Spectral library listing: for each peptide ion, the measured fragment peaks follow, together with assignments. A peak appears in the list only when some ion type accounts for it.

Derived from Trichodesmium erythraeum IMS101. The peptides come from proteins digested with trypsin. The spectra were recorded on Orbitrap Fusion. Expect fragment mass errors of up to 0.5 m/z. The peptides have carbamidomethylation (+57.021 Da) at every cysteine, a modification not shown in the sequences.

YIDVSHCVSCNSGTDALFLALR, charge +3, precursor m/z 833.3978
136.05 83 [Imm-Y]
175.12 50 [y1]
249.11 85 [a2]
271.13 25 [y2-NH3]
288.16 32 [y2]
359.21 45 [y3]
392.21 34 [b3]
472.29 63 [y4]
619.37 87 [y5]
712.24 22 [b12++]
732.45 100 [y6]
733.40 50 [y6 M+1]
803.46 93 [y7]
804.54 54 [y7 M+1]
875.38 31 [b7]
918.53 84 [y8]
1004.46 31 [y18++]
1019.56 49 [y9]
1020.57 38 [y9 M+1]
1076.58 79 [y10]
1077.55 59 [y10 M+1]
1163.55 28 [y11]
Conf.: secure

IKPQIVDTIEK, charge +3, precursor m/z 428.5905
129.14 100 [y1-H2O]
147.16 65 [y1]
242.14 15 [b2]
276.13 62 [y2]
311.19 20 [a3]
339.16 48 [b3]
389.21 25 [y3]
450.23 26 [b4-NH3]
467.28 24 [b4]
490.24 26 [y4]
521.71 18 [y9++]
605.31 76 [y5]
606.25 29 [y5 M+1]
704.29 53 [y6]
817.41 14 [y7]
1042.49 17 [y9]
Conf.: secure

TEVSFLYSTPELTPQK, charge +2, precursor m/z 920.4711
203.11 14 [a2]
230.99 45 [b2]
275.11 13 [y2]
330.17 26 [b3]
372.13 100 [y3]
373.16 17 [y3 M+1]
399.18 14 [b4-H2O]
417.23 9 [b4]
473.26 36 [y4]
564.20 13 [b5]
586.26 33 [y5]
812.39 33 [y7]
913.45 19 [y8]
1000.54 42 [y9]
1163.51 54 [y10]
1164.45 25 [y10 M+1]
1276.59 11 [y11]
1277.66 10 [y11 M+1]
Conf.: secure

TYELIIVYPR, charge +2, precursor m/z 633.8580
136.05 41 [Imm-Y]
157.09 16 [y1-H2O]
175.10 22 [y1]
237.08 100 [a2]
265.09 25 [b2]
272.08 39 [y2]
394.14 41 [b3]
417.16 13 [y3-H2O]
435.18 36 [y3]
479.18 15 [a4]
507.25 12 [b4]
534.25 44 [y4]
630.27 23 [y5-NH3]
647.29 91 [y5]
648.23 32 [y5 M+1]
743.37 16 [y6-NH3]
760.45 46 [y6]
761.42 21 [y6 M+1]
873.45 35 [y7]
874.51 20 [y7 M+1]
1002.49 59 [y8]
1003.54 33 [y8 M+1]
Conf.: secure